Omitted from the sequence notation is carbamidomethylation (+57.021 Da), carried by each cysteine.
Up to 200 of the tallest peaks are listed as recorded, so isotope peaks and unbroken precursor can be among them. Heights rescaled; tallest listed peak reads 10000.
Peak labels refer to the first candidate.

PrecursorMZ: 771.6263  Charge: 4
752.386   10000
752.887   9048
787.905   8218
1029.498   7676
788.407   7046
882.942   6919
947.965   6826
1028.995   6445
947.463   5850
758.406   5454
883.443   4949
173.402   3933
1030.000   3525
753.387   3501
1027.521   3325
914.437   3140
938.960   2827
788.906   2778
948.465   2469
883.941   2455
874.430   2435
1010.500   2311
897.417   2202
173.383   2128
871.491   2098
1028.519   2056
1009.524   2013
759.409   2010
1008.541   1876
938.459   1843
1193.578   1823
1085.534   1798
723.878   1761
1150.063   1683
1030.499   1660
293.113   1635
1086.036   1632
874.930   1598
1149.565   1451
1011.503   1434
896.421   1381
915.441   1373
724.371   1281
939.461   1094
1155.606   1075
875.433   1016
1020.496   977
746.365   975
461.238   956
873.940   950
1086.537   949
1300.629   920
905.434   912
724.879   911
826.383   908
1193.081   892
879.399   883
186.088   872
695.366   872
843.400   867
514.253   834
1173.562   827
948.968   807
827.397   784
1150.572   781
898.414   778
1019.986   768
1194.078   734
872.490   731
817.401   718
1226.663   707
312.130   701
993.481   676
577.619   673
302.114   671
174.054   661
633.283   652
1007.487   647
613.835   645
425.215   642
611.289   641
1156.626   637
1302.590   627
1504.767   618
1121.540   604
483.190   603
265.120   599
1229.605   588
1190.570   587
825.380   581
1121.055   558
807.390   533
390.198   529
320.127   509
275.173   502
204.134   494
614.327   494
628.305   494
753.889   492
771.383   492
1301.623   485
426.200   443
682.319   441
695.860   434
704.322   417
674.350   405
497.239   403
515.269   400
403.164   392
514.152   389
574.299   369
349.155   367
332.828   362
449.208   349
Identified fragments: 186.088 (b2), 204.134 (y2), 265.120 (YE-CO internal), 275.173 (y3), 293.113 (YE internal), 302.114 (EW(+3.99)-H2O internal), 312.130 (b4-H2O), 320.127 (EW(+3.99) internal), 349.155 (AGGY internal), 390.198 (y4), 425.215 (b5-H2O), 426.200 (b5-NH3), 461.238 (y5), 483.190 (YEW(+3.99) internal), 497.239 (b6-NH3), 611.289 (b7-NH3), 613.835 (y12²⁺), 628.305 (b7), 682.319 (b8-NH3), 695.366 (y13²⁺), 723.878 (y14²⁺), 752.386 (y15²⁺), 752.887 (y15²⁺+i), 753.387 (y15²⁺+2i), 753.889 (y15²⁺+3i), 758.406 (y8), 759.409 (y8+i), 787.905 (y16²⁺), 788.407 (y16²⁺+i), 788.906 (y16²⁺+2i), 825.380 (b10-H2O), 826.383 (b10-NH3), 843.400 (b10), 871.491 (y9), 872.490 (y9+i), 873.940 (y17-H2O²⁺), 874.430 (y17-NH3²⁺), 874.930 (y17-NH3²⁺+i), 875.433 (y17-NH3²⁺+2i), 882.942 (y17²⁺), 883.443 (y17²⁺+i), 883.941 (y17²⁺+2i), 896.421 (b11-H2O), 897.417 (b11-NH3), 898.414 (b11-NH3+i), 914.437 (b11), 915.441 (b11+i), 938.459 (y18-H2O²⁺), 938.960 (y18-NH3²⁺), 939.461 (y18-NH3²⁺+i), 947.463 (y18²⁺), 947.965 (y18²⁺+i), 948.465 (y18²⁺+2i), 948.968 (y18²⁺+3i), 1008.541 (y10), 1009.524 (b12-H2O), 1010.500 (b12-NH3), 1011.503 (b12-NH3+i), 1019.986 (y19-H2O²⁺), 1020.496 (y19-H2O²⁺+i), 1027.521 (b12), 1028.519 (b12+i), 1028.995 (y19²⁺), 1029.498 (y19²⁺+i), 1030.000 (y19²⁺+2i), 1030.499 (y19²⁺+3i), 1085.534 (y20²⁺), 1086.036 (y20²⁺+i), 1086.537 (y20²⁺+2i), 1121.055 (y21²⁺), 1149.565 (y22²⁺), 1150.063 (y22²⁺+i), 1150.572 (y22²⁺+2i), 1155.606 (y11), 1173.562 (b13-NH3), 1190.570 (b13), 1193.081 (y23²⁺), 1193.578 (y23²⁺+i), 1194.078 (y23²⁺+2i), 1226.663 (y12), 1302.590 (b14-NH3)
Interpretation: ANGSIANASGALYEW(+3.99)AGGYAFHLPTVADAGK, 0.90
Mods: oxidation to kynurenine on W15 | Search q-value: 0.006 | From protein: Uncharacterized protein (FEAC_09450, A0A0D8FVC6) | Location: 639-669 | Organism: Ferrimicrobium acidiphilum | Measured neutral mass: 3082.476 Da | Residues the ladder does not order: A1-N2, G3-N7, P24-V26, G30-K31

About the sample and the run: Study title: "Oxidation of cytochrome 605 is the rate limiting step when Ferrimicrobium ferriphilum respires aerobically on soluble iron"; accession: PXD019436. Material from Ferrimicrobium acidiphilum DSM 19497 was analysed. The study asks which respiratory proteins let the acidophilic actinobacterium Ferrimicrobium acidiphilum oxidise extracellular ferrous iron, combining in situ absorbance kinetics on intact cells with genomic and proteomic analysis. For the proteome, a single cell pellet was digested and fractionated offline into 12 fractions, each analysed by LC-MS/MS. Enzymatic digestion was performed using trypsin. Note that the data were acquired on Orbitrap Fusion with HCD fragmentation.